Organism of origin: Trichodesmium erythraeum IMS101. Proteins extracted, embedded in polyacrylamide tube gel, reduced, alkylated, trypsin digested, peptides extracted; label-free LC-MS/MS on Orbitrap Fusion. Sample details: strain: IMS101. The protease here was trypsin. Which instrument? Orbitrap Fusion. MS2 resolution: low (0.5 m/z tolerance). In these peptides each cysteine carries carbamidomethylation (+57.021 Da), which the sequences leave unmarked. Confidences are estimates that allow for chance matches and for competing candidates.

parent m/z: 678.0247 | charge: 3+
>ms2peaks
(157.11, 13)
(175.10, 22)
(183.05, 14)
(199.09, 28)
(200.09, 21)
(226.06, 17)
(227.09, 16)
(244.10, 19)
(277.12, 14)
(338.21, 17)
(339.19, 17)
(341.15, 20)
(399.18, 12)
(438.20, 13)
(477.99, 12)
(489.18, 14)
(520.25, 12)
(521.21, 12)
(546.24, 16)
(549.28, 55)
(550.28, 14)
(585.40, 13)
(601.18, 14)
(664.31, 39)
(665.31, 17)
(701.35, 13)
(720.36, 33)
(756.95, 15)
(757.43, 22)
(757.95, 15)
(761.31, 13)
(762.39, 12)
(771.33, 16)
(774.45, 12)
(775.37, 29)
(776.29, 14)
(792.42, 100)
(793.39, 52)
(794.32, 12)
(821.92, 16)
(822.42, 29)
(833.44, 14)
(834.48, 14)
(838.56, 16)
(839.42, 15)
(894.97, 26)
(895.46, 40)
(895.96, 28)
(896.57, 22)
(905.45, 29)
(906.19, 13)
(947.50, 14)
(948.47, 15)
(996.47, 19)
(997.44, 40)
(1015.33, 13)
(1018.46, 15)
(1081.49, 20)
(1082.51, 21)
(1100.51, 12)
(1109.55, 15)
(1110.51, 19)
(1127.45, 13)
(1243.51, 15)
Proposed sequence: ENFELRPAGIIQN(deam)FNLR (confidence 0.90) or ENFELRPAGIIQNFN(deam)LR (confidence 0.10)
PTMs: deamidation on N13; Formula: C91H142N26O27; Precursor error: -0.7 ppm; Bonds covered: 10 of 16; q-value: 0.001; Source protein: S-adenosylmethionine synthase (metK, Q10VU5); Residues: 353-369; Protein's organism: Trichodesmium erythraeum; Observed mass: 2031.052 Da; Order not shown by the fragments: E1-N2, L5-R6, P7-G9, F14-L16
Assignments for the first candidate: y1-H2O at 157.11, y1 at 175.10, b2-H2O at 226.06, b2 at 244.10, b4 at 520.25, y4 at 549.28, y4 13C at 550.28, y5 at 664.31, y5 13C at 665.31, y13^2+ at 757.43, b6-H2O at 771.33, y6-NH3 at 775.37, y6-NH3 13C at 776.29, y6 at 792.42, y6 13C at 793.39, y14^2+ at 821.92, y15^2+ at 895.46, y7 at 905.45, b9-H2O at 996.47, y8 at 1018.46, b10-H2O at 1109.55, y11 at 1243.51